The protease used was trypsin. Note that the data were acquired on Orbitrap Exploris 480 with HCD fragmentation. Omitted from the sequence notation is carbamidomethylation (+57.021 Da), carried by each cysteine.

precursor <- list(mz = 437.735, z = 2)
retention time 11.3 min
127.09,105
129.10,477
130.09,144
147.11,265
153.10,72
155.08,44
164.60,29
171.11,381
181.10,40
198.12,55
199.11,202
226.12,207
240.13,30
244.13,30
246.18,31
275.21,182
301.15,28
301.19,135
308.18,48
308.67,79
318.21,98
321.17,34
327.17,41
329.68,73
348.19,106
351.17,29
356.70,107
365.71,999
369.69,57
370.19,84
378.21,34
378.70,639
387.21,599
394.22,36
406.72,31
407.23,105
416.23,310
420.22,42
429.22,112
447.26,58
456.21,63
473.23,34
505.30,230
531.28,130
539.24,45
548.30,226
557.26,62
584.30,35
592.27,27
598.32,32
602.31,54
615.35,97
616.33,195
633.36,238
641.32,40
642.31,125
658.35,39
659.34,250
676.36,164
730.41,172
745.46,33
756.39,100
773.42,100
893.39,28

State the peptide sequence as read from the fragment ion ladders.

Neutral mass 873.455 Da (precursor m/z 437.735, 2+).

y series, C-terminal end first, starting from the mass of water plus a proton (19.018):
y1 147.11: +128.09 = K
y2 318.21: +171.10 = K(+43.01)
y3 447.26: +129.05 = E
y4 548.30: +101.04 = T
y5 676.36: +128.06 = Q
y6 773.42: +97.06 = P
Subtract the last y ion from the whole peptide (MH+): 101.04 = T

b series, reading in from the N-terminus, initial value a proton (1.007):
b2 199.11: +198.10 = a gap (could be P + T, in either order)
b3 327.17: +128.06 = Q
b5 557.26: +230.09 = a gap (could be E + T, or M + V, in either order)
From the last b ion to the whole peptide (MH+ - H2O): 299.19 = a gap that this step does not resolve

The match is TPQTEK[+43.0058]K (calculated mass 873.456 Da).

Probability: 0.90
Labelled peaks: 129.10 is y1-H2O, 130.09 is y1-NH3, 147.11 is y1, 171.11 is a2, 181.10 is b2-H2O, 198.12 is internal PQ-CO, 199.11 is b2, 226.12 is internal PQ, 301.15 is internal EK[+43.0058], 301.19 is y2-NH3, 318.21 is y2, 327.17 is b3, 329.68 is y5-H2O++, 378.21 is y6-H2O++, 378.70 is y6-NH3++, 387.21 is y6++, 429.22 is prec-NH3++, 447.26 is y3, 456.21 is internal PQTE, 531.28 is y4-NH3, 539.24 is b5-H2O, 548.30 is y4, 557.26 is b5, 658.35 is y5-H2O, 659.34 is y5-NH3, 676.36 is y5, 756.39 is y6-NH3, 773.42 is y6